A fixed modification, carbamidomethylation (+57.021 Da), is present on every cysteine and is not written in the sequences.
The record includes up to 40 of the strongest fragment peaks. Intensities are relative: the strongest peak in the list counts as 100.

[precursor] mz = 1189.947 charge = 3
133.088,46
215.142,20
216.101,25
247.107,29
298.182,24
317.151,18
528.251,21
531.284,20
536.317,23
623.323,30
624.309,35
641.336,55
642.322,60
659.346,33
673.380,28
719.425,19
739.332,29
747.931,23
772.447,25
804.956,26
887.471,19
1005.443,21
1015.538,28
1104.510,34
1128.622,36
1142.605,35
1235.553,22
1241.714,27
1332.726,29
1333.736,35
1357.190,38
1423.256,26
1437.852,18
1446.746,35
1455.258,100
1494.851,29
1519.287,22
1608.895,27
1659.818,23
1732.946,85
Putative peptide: LTTNTGAPVGDNQNTM(ox)TAGVNGPVLLQDVHFIEK, 90%
Modified residues: oxidation on M16
Intensity explained: 63%
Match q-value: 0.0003
Observed mass: 3566.819 Da
Order taken from the database: L1-T2, T3-T5, G6-A7, P8-V9, G10-V20, P23-V24, F31-K34
Peak identities:
m/z 215.142: b2+
m/z 216.101: int. TN
m/z 298.182: b3-H2O+
m/z 317.151: int. TTN
m/z 531.284: b5+
m/z 536.317: y4+
m/z 641.336: b7-H2O+
m/z 642.322: b7-NH3+
m/z 659.346: b7+
m/z 673.380: y5+
m/z 719.425: y12++
m/z 747.931: y13++
m/z 772.447: y6+
m/z 804.956: y14++
m/z 887.471: y7+
m/z 1015.538: y8+
m/z 1128.622: y9+
m/z 1241.714: y10+
m/z 1357.190: y25++
m/z 1423.256: y27-CH4SO++
m/z 1437.852: y12+
m/z 1446.746: y27-NH3++
m/z 1455.258: y27++
m/z 1494.851: y13+
m/z 1519.287: y29++
m/z 1608.895: y14+

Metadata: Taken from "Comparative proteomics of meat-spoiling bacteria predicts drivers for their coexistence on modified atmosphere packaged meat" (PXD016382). Cleaved with trypsin. The instrument was Q Exactive HF-X, and the fragmentation method was HCD.